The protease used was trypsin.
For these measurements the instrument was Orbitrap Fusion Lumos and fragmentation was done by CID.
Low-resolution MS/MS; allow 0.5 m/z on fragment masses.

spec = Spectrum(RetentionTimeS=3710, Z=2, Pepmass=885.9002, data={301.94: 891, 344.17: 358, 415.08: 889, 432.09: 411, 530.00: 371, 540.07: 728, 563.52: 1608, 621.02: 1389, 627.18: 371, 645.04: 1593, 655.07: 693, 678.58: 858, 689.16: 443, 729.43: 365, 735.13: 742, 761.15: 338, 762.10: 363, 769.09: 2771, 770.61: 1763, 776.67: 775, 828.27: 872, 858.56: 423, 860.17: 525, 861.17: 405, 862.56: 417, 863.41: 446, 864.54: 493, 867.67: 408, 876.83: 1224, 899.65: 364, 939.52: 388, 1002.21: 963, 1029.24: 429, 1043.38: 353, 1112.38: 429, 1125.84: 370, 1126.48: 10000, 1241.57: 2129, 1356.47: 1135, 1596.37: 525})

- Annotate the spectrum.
  y_4: 540.07
y_5 +D: 655.07
y_6 +N: 769.09
y_8 +FI: 1029.24
y_9 +P: 1126.48
y_9++: 563.52
y_10 +D: 1241.57
y_10++: 621.02
y_11 +D: 1356.47
y_11++: 678.58
y_12++ +L: 735.13
y_13++ +A: 770.61
y_14++ +D: 828.27
b_3 +DDA: 301.94
b_4 +L: 415.08
b_5 +D: 530.00
b_6 +D: 645.04
b_9 +PFI: 1002.21
b_14: 1596.37
b_6-H2O: 627.18
prec-H2O++: 876.83

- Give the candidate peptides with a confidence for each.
  1. DDALDDPFINDEHVR, very high

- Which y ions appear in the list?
  y4, y5, y6, y8, y9, y10, y11, y12, y13 and y14.

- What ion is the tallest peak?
  The signal at m/z 1126.48 is annotated y_9: the last 9 residues (PFINDEHVR), charge 1+.

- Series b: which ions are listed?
  b3, b4, b5, b6, b9 and b14.

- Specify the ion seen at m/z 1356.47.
  The peak at m/z 1356.47 is assigned to y_11, which represents the last 11 residues (DDPFINDEHVR), charge 1+.